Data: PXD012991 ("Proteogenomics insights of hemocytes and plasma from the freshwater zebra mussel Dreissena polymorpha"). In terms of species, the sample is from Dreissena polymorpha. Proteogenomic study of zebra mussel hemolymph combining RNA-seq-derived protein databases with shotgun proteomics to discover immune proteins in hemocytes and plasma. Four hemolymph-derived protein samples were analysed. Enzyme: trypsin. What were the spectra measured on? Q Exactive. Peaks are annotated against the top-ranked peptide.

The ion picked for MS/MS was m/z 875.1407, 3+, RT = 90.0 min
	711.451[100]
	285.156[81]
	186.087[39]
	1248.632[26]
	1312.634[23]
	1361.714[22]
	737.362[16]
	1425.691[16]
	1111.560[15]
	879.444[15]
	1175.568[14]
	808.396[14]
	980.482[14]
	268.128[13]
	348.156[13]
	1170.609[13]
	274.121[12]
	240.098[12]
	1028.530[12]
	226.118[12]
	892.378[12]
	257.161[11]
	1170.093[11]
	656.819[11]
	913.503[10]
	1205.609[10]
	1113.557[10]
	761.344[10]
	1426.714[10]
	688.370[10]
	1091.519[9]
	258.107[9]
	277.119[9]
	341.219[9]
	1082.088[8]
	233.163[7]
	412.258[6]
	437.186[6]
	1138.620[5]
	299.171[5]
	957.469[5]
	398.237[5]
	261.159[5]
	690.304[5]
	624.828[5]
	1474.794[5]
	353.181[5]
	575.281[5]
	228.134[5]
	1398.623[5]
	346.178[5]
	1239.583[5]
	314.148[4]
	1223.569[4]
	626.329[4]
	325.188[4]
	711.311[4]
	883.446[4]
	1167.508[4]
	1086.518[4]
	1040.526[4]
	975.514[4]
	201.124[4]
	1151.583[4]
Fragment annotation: 186.087: b2; 228.134: internal-IN; 233.163: internal-LF-CO; 257.161: a3; 261.159: internal-LF; 268.128: b3-NH3; 277.119: internal-FE; 285.156: b3; 299.171: internal-AIN; 325.188: internal-PNL; 341.219: internal-INL; 348.156: internal-FEA; 398.237: b4; 656.819: y11 2+; 711.451: y6; 913.503: y8; 975.514: y17 2+; 1028.530: y9; 1175.568: y10; 1248.632: y11-CH4SO; 1312.634: y11; 1361.714: y12-CH4SO; 1425.691: y12; 1474.794: y13-CH4SO
Leading candidate: NAVLFEAINLIIHM[Oxidation]DSDPNLLVR
Match confidence: 0.90
PTMs: oxidation on M14
Formula: C117H191N31O35S
Calculated monoisotopic mass: 2622.3840 Da
Explained intensity: 59%
Bonds covered: 10 of 22
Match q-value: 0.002
Protein match: AP-2 complex subunit alpha (DPMN_008037, A0A9D4MXL7)
Neutral mass: 2622.400 Da
Order taken from the database: N1-A2, F5-E6, A7-I11, S16-D17, P18-R23